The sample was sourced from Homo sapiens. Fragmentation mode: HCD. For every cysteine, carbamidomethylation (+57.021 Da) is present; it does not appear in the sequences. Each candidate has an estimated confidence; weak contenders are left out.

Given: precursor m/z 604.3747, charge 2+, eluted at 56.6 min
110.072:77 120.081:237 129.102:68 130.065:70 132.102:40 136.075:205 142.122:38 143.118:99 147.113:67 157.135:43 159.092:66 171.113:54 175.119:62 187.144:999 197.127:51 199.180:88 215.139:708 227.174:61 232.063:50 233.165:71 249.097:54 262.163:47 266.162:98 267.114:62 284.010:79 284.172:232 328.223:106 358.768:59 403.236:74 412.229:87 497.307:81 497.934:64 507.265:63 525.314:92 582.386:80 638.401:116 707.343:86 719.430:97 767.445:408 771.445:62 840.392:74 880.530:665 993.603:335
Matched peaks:
147.113: y1 +K
284.172: y2 +H
412.229: y3 +Q
525.314: y4 +L
638.401: y5 +L
767.445: y6 +E
880.530: y7 +L
993.603: y8 +I
497.307: y8^2
215.139: b2 +TL
328.223: b3 +I
129.102: y1-H2O
266.162: y2-H2O
197.127: b2-H2O
187.144: a2
199.180: int(LI-CO)
227.174: int(LI)
110.072: imm. H
Candidate sequences:
1. TLILELLQHK (almost certain)
Modifications: none
Chemical formula: C56H98N14O15
Theoretical neutral mass: 1206.7336 Da
Precursor mass error: +1.0 ppm
Protein match: HEAT repeat-containing protein 1 (HEATR1, Q9H583)
Protein positions: 1208-1217
Organism: Homo sapiens
Measured neutral mass: 1206.735 Da
Stretches of unproven order: T1-L2